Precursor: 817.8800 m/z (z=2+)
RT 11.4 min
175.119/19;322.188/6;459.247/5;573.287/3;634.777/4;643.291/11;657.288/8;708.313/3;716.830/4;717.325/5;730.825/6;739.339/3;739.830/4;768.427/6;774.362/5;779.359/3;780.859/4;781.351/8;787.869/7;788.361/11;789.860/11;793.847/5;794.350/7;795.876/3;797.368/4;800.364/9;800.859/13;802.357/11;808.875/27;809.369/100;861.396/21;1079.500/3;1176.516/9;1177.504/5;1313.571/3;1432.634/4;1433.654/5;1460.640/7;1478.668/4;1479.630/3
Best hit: GGGGGGFNR(me)GGSSNHFR
Confidence: 0.90
Chemical formula: C67H99N27O22
Theoretical neutral mass: 1633.7458 Da
Precursor mass error: -0.2 ppm
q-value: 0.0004
Protein: H/ACA ribonucleoprotein complex subunit 1 (GAR1, Q9NY12)
Precursor neutral mass: 1633.745 Da
Explained peaks:
175.119: y1
322.188: y2
459.247: y3
573.287: y4
861.396: y8
774.362: b9
1176.516: b14
1313.571: b15
657.288: b15++
1460.640: b16
730.825: b16++
643.291: y5-NH3
780.859: y16-NH3++
808.875: parent-H2O++
809.369: parent-NH3++

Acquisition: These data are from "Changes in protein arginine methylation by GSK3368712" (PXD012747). Origin (species): Homo sapiens. The proteins were cleaved with trypsin. Dissociation method: HCD.